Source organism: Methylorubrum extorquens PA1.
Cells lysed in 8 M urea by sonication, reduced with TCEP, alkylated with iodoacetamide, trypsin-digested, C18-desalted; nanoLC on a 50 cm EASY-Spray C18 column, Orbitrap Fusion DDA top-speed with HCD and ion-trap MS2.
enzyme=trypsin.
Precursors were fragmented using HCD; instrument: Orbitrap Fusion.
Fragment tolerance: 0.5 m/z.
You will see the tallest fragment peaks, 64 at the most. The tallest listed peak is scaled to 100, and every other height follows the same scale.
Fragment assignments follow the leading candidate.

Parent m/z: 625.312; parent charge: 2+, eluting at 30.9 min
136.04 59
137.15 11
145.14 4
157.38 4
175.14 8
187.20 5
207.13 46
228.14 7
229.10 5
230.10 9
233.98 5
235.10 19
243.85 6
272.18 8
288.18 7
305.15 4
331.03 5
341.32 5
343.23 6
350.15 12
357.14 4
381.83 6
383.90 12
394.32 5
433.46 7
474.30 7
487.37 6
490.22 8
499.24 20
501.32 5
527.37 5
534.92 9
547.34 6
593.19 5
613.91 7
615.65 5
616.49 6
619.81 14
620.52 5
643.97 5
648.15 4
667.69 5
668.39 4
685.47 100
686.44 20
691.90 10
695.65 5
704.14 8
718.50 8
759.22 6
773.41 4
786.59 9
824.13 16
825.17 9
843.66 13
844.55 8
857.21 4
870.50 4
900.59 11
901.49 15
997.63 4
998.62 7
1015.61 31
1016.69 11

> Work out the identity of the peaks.
175.14  y1 +R
288.18  y2 +L
487.37  y4 +AQ
685.47  y6 +PT
343.23  y6++
786.59  y7 +T
843.66  y8 +G
900.59  y9 +G
1015.61  y10 +D
235.10  b2 +YA
350.15  b3 +D
668.39  y6-NH3
997.63  y10-H2O
998.62  y10-NH3
534.92  y11-H2O++
547.34  b6-H2O
207.13  a2
616.49  prec-H2O++
686.44  y6 isotope
844.55  y8 isotope
1016.69  y10 isotope

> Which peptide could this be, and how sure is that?
YADGGTPTAQLR
Chance of being right: 0.99

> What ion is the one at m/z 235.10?
The annotation at m/z 235.10 is b2, which stands for the first 2 residues (YA), charge 1+.